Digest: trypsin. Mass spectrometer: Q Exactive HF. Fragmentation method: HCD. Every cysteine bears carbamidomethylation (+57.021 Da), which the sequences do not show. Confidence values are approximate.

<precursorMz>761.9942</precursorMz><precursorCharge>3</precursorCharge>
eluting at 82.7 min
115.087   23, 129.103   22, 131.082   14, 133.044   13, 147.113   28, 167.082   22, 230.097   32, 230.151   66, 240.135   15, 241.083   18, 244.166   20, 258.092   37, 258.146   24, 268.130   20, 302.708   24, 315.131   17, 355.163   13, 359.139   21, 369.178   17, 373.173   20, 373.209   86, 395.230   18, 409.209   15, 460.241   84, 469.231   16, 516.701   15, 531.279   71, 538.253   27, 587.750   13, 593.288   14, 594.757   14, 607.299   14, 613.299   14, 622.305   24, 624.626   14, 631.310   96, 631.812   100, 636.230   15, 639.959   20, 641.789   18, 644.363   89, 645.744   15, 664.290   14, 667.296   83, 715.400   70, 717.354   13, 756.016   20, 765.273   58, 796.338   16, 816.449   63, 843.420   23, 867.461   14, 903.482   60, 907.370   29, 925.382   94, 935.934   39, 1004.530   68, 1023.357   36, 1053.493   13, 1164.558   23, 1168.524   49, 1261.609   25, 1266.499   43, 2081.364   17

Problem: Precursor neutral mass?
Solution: Neutral mass: 2282.961 Da; formula: (m/z − 1.00728) × 3.

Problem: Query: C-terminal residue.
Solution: K, that is, lysine.

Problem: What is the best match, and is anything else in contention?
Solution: EEPLS[+79.9663]EEEPCTSTAIASPEK
Reliability: 0.99

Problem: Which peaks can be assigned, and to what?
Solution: y1-H2O (129.10); immonium C(cam) (133.04); y1 (147.11); internal PC-CO (230.10); b2-H2O (241.08); internal PC (258.09); y2-H2O (258.15); internal PCT (359.14); y3 (373.21); y4 (460.24); b4 (469.23); y5 (531.28); b5-H3PO4 (538.25); y12-H2O++ (622.31); y12++ (631.31); y12++ isotope (631.81); b5 (636.23); y6 (644.36); b6-H3PO4 (667.30); y7 (715.40); b6 (765.27); b7-H3PO4 (796.34); y8 (816.45); y9 (903.48); b8-H3PO4 (925.38); y10 (1004.53); b8 (1023.36); y11 (1164.56); y12 (1261.61)

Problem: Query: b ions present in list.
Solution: b4, b5, b6 and b8.

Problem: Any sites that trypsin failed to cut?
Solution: Missed cleavages: none.

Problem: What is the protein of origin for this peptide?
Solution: Nucleolar protein 58 (NOP58, Q9Y2X3), residues 498 to 517.

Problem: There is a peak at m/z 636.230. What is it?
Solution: mz=636.230; ion=b5; description=the first 5 residues (EEPLS), charge 1+